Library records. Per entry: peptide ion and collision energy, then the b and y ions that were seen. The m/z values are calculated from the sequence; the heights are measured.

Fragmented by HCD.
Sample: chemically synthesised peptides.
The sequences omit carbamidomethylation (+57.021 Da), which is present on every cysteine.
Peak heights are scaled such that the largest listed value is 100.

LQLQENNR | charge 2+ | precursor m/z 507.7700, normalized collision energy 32
175.119[14] "y1"
242.150[67] "b2"
289.162[3] "y2"
330.657[2] "y5^2+"
355.234[6] "b3"
403.205[13] "y3"
532.247[24] "y4"
660.306[39] "y5"
773.390[100] "y6"

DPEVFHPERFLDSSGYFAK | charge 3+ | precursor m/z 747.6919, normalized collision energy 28
147.113[17] "y1"
213.087[11] "b2"
218.150[11] "y2"
342.130[44] "b3"
365.218[8] "y3"
441.198[25] "b4"
554.265[4] "b9^2+"
585.303[2] "y5"
588.266[12] "b5"
627.799[4] "b10^2+"
645.828[4] "y11^2+"
672.335[3] "y6"
684.341[8] "b11^2+"
725.325[13] "b6"
741.854[8] "b12^2+"
758.875[100] "y13^2+"
759.367[73] "y7"
785.370[3] "b13^2+"
827.405[65] "y14^2+"
857.397[9] "b15^2+"
874.394[8] "y8"
900.939[100] "y15^2+"
938.929[13] "b16^2+"
950.473[43] "y16^2+"
1012.463[12] "b17^2+"
1014.994[25] "y17^2+"
1047.981[6] "b18^2+"
1063.521[3] "y18^2+"
1134.547[4] "y10"
1516.743[4] "y13"

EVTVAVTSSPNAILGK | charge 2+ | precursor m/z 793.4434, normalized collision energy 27
147.113[2] "y1"
204.134[15] "y2"
229.118[12] "b2"
317.218[20] "y3"
330.166[23] "b3"
429.234[13] "b4"
430.302[7] "y4"
494.277[1] "y10^2+"
500.271[34] "b5"
501.340[2] "y5"
543.811[1] "y11^2+"
579.330[1] "y12^2+"
599.340[11] "b6"
615.382[1] "y6"
628.864[1] "y13^2+"
679.388[1] "y14^2+"
700.388[5] "b7"
712.435[30] "y7"
787.420[1] "b8"
799.467[29] "y8"
874.452[1] "b9"
886.499[44] "y9"
971.504[1] "b10"
987.547[100] "y10"
1086.615[60] "y11"
1156.584[1] "b12"
1157.652[63] "y12"
1256.721[10] "y13"
1269.668[1] "b13"
1357.769[6] "y14"
1382.753[1] "b14"

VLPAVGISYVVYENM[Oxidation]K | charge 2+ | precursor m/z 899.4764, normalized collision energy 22
147.113[1] "y1"
213.160[3] "b2"
294.148[1] "y2"
310.213[1] "b3"
381.250[4] "b4"
408.191[3] "y3"
480.318[8] "b5"
537.234[3] "y4"
537.340[4] "b6"
650.424[6] "b7"
700.297[6] "y5"
709.355[1] "y12^2+"
737.456[2] "b8"
744.874[1] "y13^2+"
793.400[100] "y14^2+"
799.365[4] "y6"
849.942[2] "y15^2+"
898.434[3] "y7"
900.519[1] "b9"
999.587[2] "b10"
1061.497[4] "y8"
1098.656[2] "b11"
1148.529[9] "y9"
1261.613[2] "y10"
1318.635[11] "y11"
1390.762[1] "b13"
1417.703[2] "y12"
1488.740[1] "y13"
1504.805[1] "b14"
1585.793[3] "y14"
1651.840[1] "b15"